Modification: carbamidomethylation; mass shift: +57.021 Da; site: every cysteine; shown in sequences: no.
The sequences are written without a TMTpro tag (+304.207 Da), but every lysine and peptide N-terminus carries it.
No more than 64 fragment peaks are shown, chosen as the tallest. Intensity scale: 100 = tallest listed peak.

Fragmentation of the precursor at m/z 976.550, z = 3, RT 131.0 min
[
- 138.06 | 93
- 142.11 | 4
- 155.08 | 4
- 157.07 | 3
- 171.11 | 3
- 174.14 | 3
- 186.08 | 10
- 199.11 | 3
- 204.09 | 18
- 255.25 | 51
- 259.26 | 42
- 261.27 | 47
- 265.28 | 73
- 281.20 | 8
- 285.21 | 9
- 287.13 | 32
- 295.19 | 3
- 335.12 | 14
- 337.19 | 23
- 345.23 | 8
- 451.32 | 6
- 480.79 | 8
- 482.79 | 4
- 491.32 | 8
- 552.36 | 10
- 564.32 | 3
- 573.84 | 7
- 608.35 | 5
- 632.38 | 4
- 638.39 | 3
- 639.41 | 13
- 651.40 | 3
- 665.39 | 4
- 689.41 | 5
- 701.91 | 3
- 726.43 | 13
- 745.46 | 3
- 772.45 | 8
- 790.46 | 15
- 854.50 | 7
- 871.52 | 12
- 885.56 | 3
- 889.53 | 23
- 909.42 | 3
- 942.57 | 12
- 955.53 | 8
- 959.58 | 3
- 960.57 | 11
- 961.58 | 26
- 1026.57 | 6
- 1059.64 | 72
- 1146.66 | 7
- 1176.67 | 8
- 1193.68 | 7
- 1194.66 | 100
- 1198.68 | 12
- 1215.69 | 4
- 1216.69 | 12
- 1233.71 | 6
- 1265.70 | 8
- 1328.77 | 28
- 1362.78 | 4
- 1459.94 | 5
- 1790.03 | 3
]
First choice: SVPTTVAVSSLLAPAATQSSTK with O-linked sugar of composition HexNAc1 (+203.079 Da) (unlocalised) - high, 90%
Precursor neutral mass: 2926.628 Da
Fragment assignments:
138.06,HexNAc fragment oxonium
171.11,internal VA
186.08,HexNAc-H2O oxonium
199.11,internal PT
204.09,HexNAc oxonium
451.32,y1
491.32,b2
552.36,y2
639.41,y3
689.41,b4
726.43,y4
772.45,b5-H2O
790.46,b5
854.50,y5
871.52,b6-H2O
889.53,b6
942.57,b7-H2O
955.53,y6
960.57,b7
1026.57,y7
1059.64,b8
1146.66,b9
1176.67,y9-H2O
1194.66,y9
1215.69,b10-H2O
1233.71,b10
1265.70,y10
1328.77,b11-H2O
1362.78,Y0++

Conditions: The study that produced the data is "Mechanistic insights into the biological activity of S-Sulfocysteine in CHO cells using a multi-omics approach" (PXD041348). organism=Cricetulus griseus. Recorded for this sample: run type: fraction series; strain: CHO-K1 GS; material: cells; extract: tryptic peptides, high pH reversed-phase fraction; fraction: fraction 4. Protease for the digest: trypsin. The instrument in this experiment was timsTOF Pro.